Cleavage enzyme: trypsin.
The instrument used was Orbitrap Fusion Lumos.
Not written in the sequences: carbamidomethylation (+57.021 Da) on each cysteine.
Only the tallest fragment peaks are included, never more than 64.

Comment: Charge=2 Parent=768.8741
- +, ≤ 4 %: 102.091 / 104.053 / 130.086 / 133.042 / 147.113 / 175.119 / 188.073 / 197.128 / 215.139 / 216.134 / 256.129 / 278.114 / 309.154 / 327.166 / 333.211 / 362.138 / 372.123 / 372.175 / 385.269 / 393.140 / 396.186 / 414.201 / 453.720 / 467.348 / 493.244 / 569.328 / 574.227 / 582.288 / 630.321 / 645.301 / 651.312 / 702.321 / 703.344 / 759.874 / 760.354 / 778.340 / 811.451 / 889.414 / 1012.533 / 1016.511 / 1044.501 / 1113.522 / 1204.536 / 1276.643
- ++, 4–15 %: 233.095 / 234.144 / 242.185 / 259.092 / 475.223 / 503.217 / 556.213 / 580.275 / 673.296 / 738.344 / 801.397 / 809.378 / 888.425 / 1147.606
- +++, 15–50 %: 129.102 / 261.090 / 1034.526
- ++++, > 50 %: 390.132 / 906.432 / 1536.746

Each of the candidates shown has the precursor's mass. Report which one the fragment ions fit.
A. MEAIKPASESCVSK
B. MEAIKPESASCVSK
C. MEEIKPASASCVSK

Answer: C
Series b and y, matched ions: 10 for A, 12 for B and 18 for C.

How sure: 99%
Annotated peaks: 147.113 is y1, 234.144 is y2, 333.211 is y3, 493.244 is y4, 580.275 is y5, 651.312 is y6, 738.344 is y7, 809.378 is y8, 906.432 is y9, 453.720 is y9^2+, 1034.526 is y10, 1147.606 is y11, 1276.643 is y12, 261.090 is b2, 390.132 is b3, 503.217 is b4, 1044.501 is b10, 1204.536 is b11, 129.102 is y1-H2O, 130.086 is y1-NH3, 216.134 is y2-H2O, 396.186 is y8-H2O^2+, 888.425 is y9-H2O, 889.414 is y9-NH3, 1016.511 is y10-H2O, 630.321 is y12-NH3^2+, 372.123 is b3-H2O, 233.095 is a2, 362.138 is a3, 475.223 is a4, 760.354 is prec-NH3^2+, 242.185 is int. IK, 256.129 is int. PAS, 259.092 is int. EE, 327.166 is int. PASA, 372.175 is int. EEI, 574.227 is int. PASASC, 104.053 is M immonium, 133.042 is C(cam) immonium